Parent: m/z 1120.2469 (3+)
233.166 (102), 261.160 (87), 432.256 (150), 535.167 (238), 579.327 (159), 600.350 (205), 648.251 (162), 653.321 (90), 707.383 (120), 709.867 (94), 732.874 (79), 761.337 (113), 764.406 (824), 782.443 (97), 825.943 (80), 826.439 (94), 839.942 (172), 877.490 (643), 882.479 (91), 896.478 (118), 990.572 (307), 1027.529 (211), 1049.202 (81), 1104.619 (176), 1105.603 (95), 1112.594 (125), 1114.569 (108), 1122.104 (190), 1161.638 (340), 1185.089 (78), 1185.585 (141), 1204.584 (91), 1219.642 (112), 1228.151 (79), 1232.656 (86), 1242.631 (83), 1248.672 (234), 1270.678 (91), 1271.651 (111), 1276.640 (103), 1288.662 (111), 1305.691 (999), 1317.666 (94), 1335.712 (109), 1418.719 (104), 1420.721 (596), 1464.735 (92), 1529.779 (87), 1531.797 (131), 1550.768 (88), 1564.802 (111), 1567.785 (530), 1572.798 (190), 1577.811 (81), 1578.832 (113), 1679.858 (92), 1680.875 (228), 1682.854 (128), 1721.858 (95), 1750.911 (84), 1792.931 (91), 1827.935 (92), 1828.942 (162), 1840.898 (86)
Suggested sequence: TLSGTTEESKRDILFLFDGSGNLLGQFSAVR
Conf.: near certain, 99%
Chemical formula: C148H236N40O49
Matched intensity: 68%
Bonds covered: 18 of 30
Residues whose order the peaks leave open: T1-L2, S3-E8, S9-D12, S28-R31
Fragment ions: 1305.691 = y13+, 764.406 = y7+, 877.490 = y8+, 1420.721 = y14+, 1567.785 = y15+, 1161.638 = y11+, 990.572 = y9+, 1248.672 = y12+, 1680.875 = y16+, 1027.529 = b18++, 1572.798 = y29++, 1104.619 = y10+, 839.942 = b15++, 1828.942 = y17+ isotope, 579.327 = y5+, 432.256 = y4+, 1185.585 = b22++ isotope, 1531.797 = b14+, 707.383 = y6+, 896.478 = b16++, 1288.662 = y13-NH3+, 1114.569 = parent-NH3+++, 1418.719 = b13+, 233.166 = int LF-CO, 709.867 = b13++, 1317.666 = b25-H2O++, 1827.935 = y17+, 1270.678 = y23++, 653.321 = b12++, 1550.768 = y15-NH3+, 261.160 = int LF, 1185.089 = b22++

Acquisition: The sample analysed here came from Sus scrofa domesticus. For digestion, trypsin was used. Fragmentation: HCD; instrument: Q Exactive HF.